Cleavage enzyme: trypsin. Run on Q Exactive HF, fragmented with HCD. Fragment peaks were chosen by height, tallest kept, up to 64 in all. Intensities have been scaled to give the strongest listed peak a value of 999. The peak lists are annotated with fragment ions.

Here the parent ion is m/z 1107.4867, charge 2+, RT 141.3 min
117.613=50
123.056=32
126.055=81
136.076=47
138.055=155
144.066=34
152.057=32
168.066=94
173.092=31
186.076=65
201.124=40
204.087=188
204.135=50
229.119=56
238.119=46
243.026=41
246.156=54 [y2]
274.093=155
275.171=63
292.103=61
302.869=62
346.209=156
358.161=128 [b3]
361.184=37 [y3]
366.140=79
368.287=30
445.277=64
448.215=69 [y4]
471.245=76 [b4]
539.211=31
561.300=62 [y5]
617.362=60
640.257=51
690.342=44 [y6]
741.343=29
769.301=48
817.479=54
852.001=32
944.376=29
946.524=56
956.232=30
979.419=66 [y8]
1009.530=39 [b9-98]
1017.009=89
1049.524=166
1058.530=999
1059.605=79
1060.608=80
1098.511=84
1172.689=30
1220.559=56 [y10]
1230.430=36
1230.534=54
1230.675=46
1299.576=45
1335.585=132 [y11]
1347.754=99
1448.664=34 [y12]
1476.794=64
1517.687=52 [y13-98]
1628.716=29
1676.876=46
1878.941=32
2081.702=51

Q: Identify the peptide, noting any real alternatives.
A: [Acetyl]-SLDIQS[Phospho]LDIQC[Carbamidomethyl]EELSDAR
Posterior probability: 99%
Other candidates: -